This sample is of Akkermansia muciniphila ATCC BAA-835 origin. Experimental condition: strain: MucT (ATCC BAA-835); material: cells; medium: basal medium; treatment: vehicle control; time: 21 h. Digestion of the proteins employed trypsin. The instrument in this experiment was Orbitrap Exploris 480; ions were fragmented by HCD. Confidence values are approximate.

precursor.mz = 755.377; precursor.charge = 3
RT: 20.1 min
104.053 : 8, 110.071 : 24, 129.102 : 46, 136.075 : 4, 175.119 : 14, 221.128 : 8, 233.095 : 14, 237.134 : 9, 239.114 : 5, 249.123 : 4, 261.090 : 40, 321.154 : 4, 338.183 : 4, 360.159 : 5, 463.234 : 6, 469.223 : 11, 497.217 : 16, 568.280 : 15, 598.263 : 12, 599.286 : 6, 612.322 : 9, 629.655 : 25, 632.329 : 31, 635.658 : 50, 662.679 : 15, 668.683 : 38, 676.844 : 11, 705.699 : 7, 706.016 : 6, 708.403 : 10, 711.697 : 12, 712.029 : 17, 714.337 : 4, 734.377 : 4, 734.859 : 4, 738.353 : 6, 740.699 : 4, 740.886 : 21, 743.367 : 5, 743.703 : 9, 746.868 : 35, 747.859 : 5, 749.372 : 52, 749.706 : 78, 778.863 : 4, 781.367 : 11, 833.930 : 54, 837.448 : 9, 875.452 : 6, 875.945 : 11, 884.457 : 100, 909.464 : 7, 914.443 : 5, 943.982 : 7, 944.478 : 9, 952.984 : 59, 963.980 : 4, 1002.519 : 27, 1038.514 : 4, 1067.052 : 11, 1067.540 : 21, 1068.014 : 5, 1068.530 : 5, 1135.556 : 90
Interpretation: MEVHTWKERTEEGTLVYR [confident]
Molecular formula: C99H154N28O31S; Theoretical neutral mass: 2263.1056 Da; Explained intensity: 69%; Source protein: Uncharacterized protein (Amuc_0570, B2UPD0); Residues: 1-18; Species: Akkermansia muciniphila; Observed mass: 2263.109 Da; Order not shown by the fragments: T10-E11, G13-L15
Fragment annotation:
104.053 : 8 [immonium M], 110.071 : 24 [immonium H], 129.102 : 46 [?], 136.075 : 4 [immonium Y], 175.119 : 14 [y1], 221.128 : 8 [?], 233.095 : 14 [a2], 237.134 : 9 [int. VH], 239.114 : 5 [int. HT], 249.123 : 4 [?], 261.090 : 40 [b2], 321.154 : 4 [y2-NH3], 338.183 : 4 [y2], 360.159 : 5 [b3], 463.234 : 6 [?], 469.223 : 11 [a4], 497.217 : 16 [b4], 568.280 : 15 [?], 598.263 : 12 [b5], 599.286 : 6 [?], 612.322 : 9 [y10²⁺], 629.655 : 25 [?], 632.329 : 31 [?], 635.658 : 50 [y15³⁺], 662.679 : 15 [?], 668.683 : 38 [y16³⁺], 676.844 : 11 [y11²⁺], 705.699 : 7 [?], 706.016 : 6 [?], 708.403 : 10 [y6], 711.697 : 12 [y17³⁺], 712.029 : 17 [y17³⁺ M+1], 714.337 : 4 [b11²⁺], 734.377 : 4 [?], 734.859 : 4 [?], 738.353 : 6 [?], 740.699 : 4 [?], 740.886 : 21 [y12²⁺], 743.367 : 5 [?], 743.703 : 9 [?], 746.868 : 35 [?], 747.859 : 5 [?], 749.372 : 52 [p-H2O³⁺], 749.706 : 78 [p-NH3³⁺], 778.863 : 4 [b12²⁺], 781.367 : 11 [?], 833.930 : 54 [y13²⁺], 837.448 : 9 [y7], 875.452 : 6 [y14-H2O²⁺], 875.945 : 11 [y14-NH3²⁺], 884.457 : 100 [y14²⁺], 909.464 : 7 [?], 914.443 : 5 [b15²⁺], 943.982 : 7 [y15-H2O²⁺], 944.478 : 9 [y15-NH3²⁺], 952.984 : 59 [y15²⁺], 963.980 : 4 [b16²⁺], 1002.519 : 27 [y16²⁺], 1038.514 : 4 [?], 1067.052 : 11 [y17²⁺], 1067.540 : 21 [y9], 1068.014 : 5 [?], 1068.530 : 5 [?], 1135.556 : 90 [?]